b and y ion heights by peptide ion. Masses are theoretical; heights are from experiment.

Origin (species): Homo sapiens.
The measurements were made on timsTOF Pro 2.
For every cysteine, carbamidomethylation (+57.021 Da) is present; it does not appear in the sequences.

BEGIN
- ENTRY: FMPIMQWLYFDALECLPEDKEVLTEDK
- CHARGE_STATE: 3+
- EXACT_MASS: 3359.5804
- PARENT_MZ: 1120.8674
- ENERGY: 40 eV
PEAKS
[279.116, 14] "b2"
[376.169, 13] "b3"
[481.264, 27] "y8++"
[489.253, 30] "b4"
[492.230, 35] "y4"
[605.314, 30] "y5"
[620.294, 30] "b5"
[651.825, 55] "y11++"
[748.352, 57] "b6"
[909.445, 32] "y15++"
[934.431, 14] "b7"
[944.964, 100] "y16++"
[1047.516, 13] "b8"
[1157.543, 26] "y19++"
[1210.579, 40] "b9"
[1307.125, 13] "y21++"
[1357.647, 26] "b10"
[1371.154, 58] "y22++"
[1415.726, 45] "y12"
[1436.675, 39] "y23++"
[1493.217, 13] "y24++"
[1541.743, 30] "y25++"
END

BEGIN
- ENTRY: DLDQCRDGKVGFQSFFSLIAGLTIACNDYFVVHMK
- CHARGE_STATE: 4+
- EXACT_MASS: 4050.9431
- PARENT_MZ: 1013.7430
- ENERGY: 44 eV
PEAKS
[278.153, 10] "y2"
[415.212, 43] "y3"
[462.244, 22] "y7++"
[514.281, 40] "y4"
[576.779, 100] "y9++"
[594.277, 10] "b10++"
[656.794, 61] "y10++"
[692.313, 10] "y11++"
[748.855, 29] "y12++"
[760.417, 10] "y6"
[855.921, 12] "y14++"
[884.431, 28] "y15++"
[903.362, 24] "b7"
[923.481, 12] "y7"
[1038.508, 10] "y8"
[1050.994, 31] "b18++"
[1088.479, 65] "b9"
[1107.536, 70] "b19++"
[1152.551, 28] "y9"
[1171.565, 22] "b21++"
[1187.547, 57] "b10"
[1223.619, 11] "y21++"
[1228.107, 14] "b22++"
[1267.135, 24] "y22++"
[1278.631, 50] "b23++"
[1312.581, 44] "y10"
[1335.173, 25] "b24++"
[1383.618, 27] "y11"
[1404.698, 34] "y24++"
[1496.703, 10] "y12"
END

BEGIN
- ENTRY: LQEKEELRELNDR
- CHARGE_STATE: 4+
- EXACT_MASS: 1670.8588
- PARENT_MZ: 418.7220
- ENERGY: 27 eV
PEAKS
[290.146, 10] "y2"
[404.189, 25] "y3"
[458.254, 100] "y7++"
[513.783, 52] "b8++"
[517.273, 46] "y4"
[522.775, 75] "y8++"
[578.304, 23] "b9++"
[587.297, 93] "y9++"
[646.315, 42] "y5"
[651.344, 25] "y10++"
END

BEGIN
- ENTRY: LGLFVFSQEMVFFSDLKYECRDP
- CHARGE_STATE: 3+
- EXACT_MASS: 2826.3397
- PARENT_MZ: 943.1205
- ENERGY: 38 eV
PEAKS
[284.197, 25] "b3"
[387.199, 48] "y3"
[431.265, 46] "b4"
[484.219, 60] "y7++"
[530.334, 36] "b5"
[547.229, 19] "y4"
[598.274, 9] "y9++"
[641.790, 43] "y10++"
[677.402, 8] "b6"
[715.324, 20] "y11++"
[764.434, 9] "b7"
[788.859, 9] "y12++"
[839.335, 10] "y6"
[903.913, 79] "y14++"
[967.430, 37] "y7"
[968.434, 44] "y15++"
[1021.535, 47] "b9"
[1032.464, 8] "y16++"
[1075.980, 60] "y17++"
[1076.545, 26] "b18++"
[1080.514, 16] "y8"
[1149.514, 100] "y18++"
[1199.048, 48] "y19++"
[1221.081, 20] "b20++"
[1272.582, 38] "y20++"
[1357.635, 48] "y22++"
[1429.642, 17] "y11"
[1576.710, 8] "y12"
END

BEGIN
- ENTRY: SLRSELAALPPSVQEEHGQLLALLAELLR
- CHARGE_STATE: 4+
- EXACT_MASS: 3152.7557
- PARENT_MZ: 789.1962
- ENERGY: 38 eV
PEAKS
[379.214, 22] "b7++"
[401.287, 40] "y3"
[414.271, 31] "y7++"
[414.732, 65] "b8++"
[471.274, 42] "b9++"
[530.330, 23] "y4"
[568.327, 25] "b11++"
[601.367, 36] "y5"
[686.383, 12] "b6"
[714.451, 67] "y6"
[723.943, 24] "y13++"
[757.420, 40] "b7"
[827.535, 49] "y7"
[828.457, 100] "b8"
[941.541, 88] "b9"
[1010.065, 76] "y18++"
[1011.656, 50] "y9"
[1015.519, 21] "b19++"
[1058.592, 11] "y19++"
[1107.118, 94] "y20++"
[1124.740, 43] "y10"
[1128.603, 10] "b21++"
[1164.121, 21] "b22++"
[1220.663, 11] "b23++"
[1252.799, 46] "y11"
[1309.820, 10] "y12"
[1355.760, 10] "y25++"
END

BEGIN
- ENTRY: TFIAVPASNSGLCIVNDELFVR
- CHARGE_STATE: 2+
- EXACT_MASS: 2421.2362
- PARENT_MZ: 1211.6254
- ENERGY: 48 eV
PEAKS
[249.123, 55] "b2"
[362.207, 62] "b3"
[421.256, 81] "y3"
[433.245, 100] "b4"
[532.313, 98] "b5"
[534.340, 45] "y4"
[700.403, 53] "b7"
[787.435, 17] "b8"
[892.452, 19] "y7"
[988.510, 19] "b10"
[991.521, 38] "y8"
[1158.615, 17] "b12"
[1434.741, 53] "y12"
[1635.816, 17] "y14"
END

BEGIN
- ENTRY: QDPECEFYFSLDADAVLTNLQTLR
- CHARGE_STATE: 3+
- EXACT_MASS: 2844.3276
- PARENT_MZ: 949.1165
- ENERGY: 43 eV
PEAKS
[389.251, 45] "y3"
[470.188, 14] "b4"
[479.788, 39] "y8++"
[517.309, 74] "y4"
[622.354, 9] "y11++"
[630.393, 21] "y5"
[715.386, 20] "y13++"
[744.436, 21] "y6"
[759.261, 39] "b6"
[845.484, 34] "y7"
[906.330, 30] "b7"
[958.568, 100] "y8"
[1057.636, 26] "y9"
[1069.393, 43] "b8"
[1128.674, 21] "y10"
[1216.462, 24] "b9"
[1243.700, 9] "y11"
[1303.494, 40] "b10"
[1429.765, 23] "y13"
[1542.849, 22] "y14"
END

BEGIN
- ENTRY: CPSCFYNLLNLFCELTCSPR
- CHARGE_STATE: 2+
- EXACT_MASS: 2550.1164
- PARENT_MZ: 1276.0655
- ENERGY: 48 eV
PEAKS
[272.172, 18] "y2"
[359.204, 35] "y3"
[519.234, 57] "y4"
[620.282, 37] "y5"
[652.222, 100] "b5"
[733.366, 40] "y6"
[929.328, 63] "b7"
[1022.439, 93] "y8"
[1042.412, 18] "b8"
[1155.496, 17] "b9"
[1169.508, 52] "y9"
[1269.539, 93] "b10"
[1282.592, 62] "y10"
[1382.623, 20] "b11"
[1509.719, 45] "y12"
[1689.722, 18] "b13"
END